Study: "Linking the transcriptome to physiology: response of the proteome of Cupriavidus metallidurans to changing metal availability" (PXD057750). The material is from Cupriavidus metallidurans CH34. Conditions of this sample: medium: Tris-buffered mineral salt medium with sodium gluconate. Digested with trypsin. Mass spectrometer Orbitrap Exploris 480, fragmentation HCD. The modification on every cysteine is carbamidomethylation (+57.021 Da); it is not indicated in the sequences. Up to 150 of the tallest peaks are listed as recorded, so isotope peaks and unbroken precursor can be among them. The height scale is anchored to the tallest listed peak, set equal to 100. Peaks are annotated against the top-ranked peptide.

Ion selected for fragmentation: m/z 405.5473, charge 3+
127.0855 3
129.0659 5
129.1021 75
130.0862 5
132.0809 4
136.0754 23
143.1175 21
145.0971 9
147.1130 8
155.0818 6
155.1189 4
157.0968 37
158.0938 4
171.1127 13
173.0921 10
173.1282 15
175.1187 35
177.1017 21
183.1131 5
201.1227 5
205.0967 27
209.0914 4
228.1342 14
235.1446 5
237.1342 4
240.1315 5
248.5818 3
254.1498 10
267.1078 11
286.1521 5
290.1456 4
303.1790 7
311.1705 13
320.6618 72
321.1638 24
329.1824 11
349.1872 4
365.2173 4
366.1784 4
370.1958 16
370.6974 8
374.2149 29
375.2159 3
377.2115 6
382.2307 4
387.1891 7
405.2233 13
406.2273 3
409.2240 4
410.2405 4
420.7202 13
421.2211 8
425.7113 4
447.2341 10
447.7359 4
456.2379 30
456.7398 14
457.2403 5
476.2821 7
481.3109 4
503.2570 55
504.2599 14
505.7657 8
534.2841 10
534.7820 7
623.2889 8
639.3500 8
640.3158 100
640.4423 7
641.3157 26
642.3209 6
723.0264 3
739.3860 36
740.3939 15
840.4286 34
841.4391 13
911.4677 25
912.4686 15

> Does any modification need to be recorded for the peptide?
No.

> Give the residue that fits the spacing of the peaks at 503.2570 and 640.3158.
Gap 137.0588: histidine (H), residue mass 137.0589.

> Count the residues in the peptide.
A total of 11 residues.

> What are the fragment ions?
internal GV-CO: 129.1021
internal VA-CO: 143.1175
internal AT-CO: 145.0971
internal AT-H2O: 155.0818
internal GV: 157.0968
y1-NH3: 158.0938
internal VA: 171.1127
internal AT: 173.0921
internal TV-CO: 173.1282
y1: 175.1187
a2: 177.1017
internal TV-H2O: 183.1131
internal TV: 201.1227
b2: 205.0967
internal GVA: 228.1342
internal VH: 237.1342
internal HE: 267.1078
b3-H2O: 286.1521
y2: 303.1790
y5 2+: 320.6618
y5 2+ isotope: 321.1638
internal GVAT: 329.1824
internal VHE: 366.1784
y6 2+: 370.1958
y6 2+ isotope: 370.6974
y3: 374.2149
y3 isotope: 375.2159
y7 2+: 420.7202
y7 2+ isotope: 421.2211
y8-H2O 2+: 447.2341
y8-H2O 2+ isotope: 447.7359
y8 2+: 456.2379
y8 2+ isotope: 456.7398
y8 2+ 2nd isotope: 457.2403
y4: 503.2570
y4 isotope: 504.2599
y10 2+: 534.2841
y10 2+ isotope: 534.7820
y5-NH3: 623.2889
y5: 640.3158
y5 isotope: 641.3157
y5 2nd isotope: 642.3209
y6: 739.3860
y6 isotope: 740.3939
y7: 840.4286
y7 isotope: 841.4391
y8: 911.4677
y8 isotope: 912.4686

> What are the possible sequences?
#1 FGVATVHEAQR	99%

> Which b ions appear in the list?
b2.

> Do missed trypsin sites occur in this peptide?
The peptide contains none.

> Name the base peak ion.
m/z 640.3158 is assigned as y5, that is, the last 5 residues (HEAQR), charge 1+.

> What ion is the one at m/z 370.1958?
m/z 370.1958 corresponds to y6 2+, i.e. the last 6 residues (VHEAQR), charge 2+.